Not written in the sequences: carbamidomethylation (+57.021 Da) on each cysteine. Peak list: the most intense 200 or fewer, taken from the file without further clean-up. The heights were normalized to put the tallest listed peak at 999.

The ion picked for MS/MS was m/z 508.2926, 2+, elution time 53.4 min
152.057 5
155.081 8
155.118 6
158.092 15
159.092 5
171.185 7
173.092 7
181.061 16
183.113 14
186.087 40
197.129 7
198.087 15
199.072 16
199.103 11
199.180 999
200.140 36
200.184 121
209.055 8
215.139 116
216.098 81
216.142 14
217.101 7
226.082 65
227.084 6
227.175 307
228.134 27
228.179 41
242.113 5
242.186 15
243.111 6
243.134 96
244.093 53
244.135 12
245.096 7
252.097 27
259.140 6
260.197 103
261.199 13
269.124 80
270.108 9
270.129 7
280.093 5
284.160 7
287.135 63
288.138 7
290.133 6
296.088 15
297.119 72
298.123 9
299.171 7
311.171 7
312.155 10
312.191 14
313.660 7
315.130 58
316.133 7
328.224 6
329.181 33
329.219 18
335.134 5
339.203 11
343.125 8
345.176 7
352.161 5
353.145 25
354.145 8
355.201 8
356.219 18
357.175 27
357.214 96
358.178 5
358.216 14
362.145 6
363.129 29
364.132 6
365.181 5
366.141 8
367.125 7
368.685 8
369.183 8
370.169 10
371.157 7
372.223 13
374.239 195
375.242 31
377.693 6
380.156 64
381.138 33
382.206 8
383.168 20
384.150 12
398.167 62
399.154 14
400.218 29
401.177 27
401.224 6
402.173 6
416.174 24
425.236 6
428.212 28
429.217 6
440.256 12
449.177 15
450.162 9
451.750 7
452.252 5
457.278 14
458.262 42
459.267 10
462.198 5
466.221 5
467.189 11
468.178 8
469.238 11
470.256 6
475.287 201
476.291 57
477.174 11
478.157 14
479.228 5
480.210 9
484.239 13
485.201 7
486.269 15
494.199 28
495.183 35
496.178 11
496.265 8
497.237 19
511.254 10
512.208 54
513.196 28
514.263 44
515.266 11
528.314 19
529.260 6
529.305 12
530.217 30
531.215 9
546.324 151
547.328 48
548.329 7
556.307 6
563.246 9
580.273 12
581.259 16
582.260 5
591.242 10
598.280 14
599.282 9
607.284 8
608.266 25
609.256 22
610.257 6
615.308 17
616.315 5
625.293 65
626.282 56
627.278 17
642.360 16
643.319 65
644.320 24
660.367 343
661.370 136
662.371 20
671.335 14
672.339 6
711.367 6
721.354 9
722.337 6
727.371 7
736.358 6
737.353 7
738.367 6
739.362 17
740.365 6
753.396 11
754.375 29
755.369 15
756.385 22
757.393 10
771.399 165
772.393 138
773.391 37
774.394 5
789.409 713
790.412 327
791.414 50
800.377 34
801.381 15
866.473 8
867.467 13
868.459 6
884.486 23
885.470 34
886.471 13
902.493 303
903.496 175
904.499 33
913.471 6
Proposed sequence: ILENATNLK
Confidence in the match: very high
Alternative assignments: none in contention
Modified residues: none
Elemental formula: C44H78N12O15
Theoretical neutral mass: 1014.5710 Da
Intensity explained: 76%
From protein: D-3-phosphoglycerate dehydrogenase (serA, Q5LN57)
Position in protein: 61-69
Organism: Ruegeria pomeroyi
Observed mass: 1014.571 Da
Explained peaks: 199.180 (a(2)); 789.409 (y(7)); 660.367 (y(6)); 790.412 (y(7) 13C); 227.175 (b(2)); 902.493 (y(8)); 475.287 (y(4)); 374.239 (y(3)); 903.496 (y(8) 13C); 771.399 (y(7)-H2O); 546.324 (y(5)); 661.370 (y(6) 13C); 200.184 (a(2) 13C); 215.139 (LE-CO internal); 260.197 (y(2)); 243.134 (LE internal); 357.214 (y(3)-NH3); 216.098 (TN internal); 269.124 (NAT-H2O internal); 297.119 (ENA-H2O internal); 226.082 (EN-H2O internal); 287.135 (NAT internal); 315.130 (ENA internal); 476.291 (y(4) 13C); 244.093 (EN internal); 791.414 (y(7) 13C2); 547.328 (y(5) 13C); 458.262 (y(4)-NH3); 228.179 (b(2) 13C); 186.087 (NA internal); 200.140 (NL-CO internal); 885.470 (y(8)-NH3); 904.499 (y(8) 13C2); 329.181 (TNL internal); 375.242 (y(3) 13C); 400.218 (ATNL internal); 428.212 (LENA internal); 357.175 (LEN internal); 228.134 (NL internal); 401.177 (NATN internal); 416.174 (ENAT internal); 884.486 (y(8)-H2O); 756.385 (b(7)); 662.371 (y(6) 13C2); 528.314 (y(5)-H2O); 356.219 (b(3)); 739.362 (b(7)-NH3); 642.360 (y(6)-H2O); 198.087 (TN-H2O internal); 158.092 (NA-CO internal); 242.186 (y(2)-H2O); 216.142 (LE-CO internal 13C); 358.216 (y(3)-NH3 13C); 457.278 (y(4)-H2O); 261.199 (y(2) 13C); 886.471 (y(8)-NH3 13C); 244.135 (LE internal 13C); 757.393 (b(7) 13C); 459.267 (y(4)-NH3 13C); 298.123 (ENA-H2O internal 13C); 155.081 (AT-H2O internal); 173.092 (AT internal); 245.096 (EN internal 13C); 288.138 (NAT internal 13C); 316.133 (ENA internal 13C); 270.129 (NAT-H2O internal 13C); 548.329 (y(5) 13C2); 217.101 (TN internal 13C); 451.750 (y(8)²⁺); 311.171 (TNL-H2O internal); 227.084 (EN-H2O internal 13C); 470.256 (b(4)); 328.224 (a(3)); 401.224 (ATNL internal 13C); 429.217 (LENA internal 13C); 740.365 (b(7)-NH3 13C); 358.178 (LEN internal 13C); 452.252 (y(8)²⁺ 13C)

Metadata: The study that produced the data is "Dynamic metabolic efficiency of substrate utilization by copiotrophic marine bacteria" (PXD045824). Organisms in this study: Alteromonas macleodii and Ruegeria pomeroyi DSS-3. The sample: strain: DSS-3; material: cells; medium: glucose + acetate. The proteins were cleaved with trypsin. The data come from Orbitrap Fusion.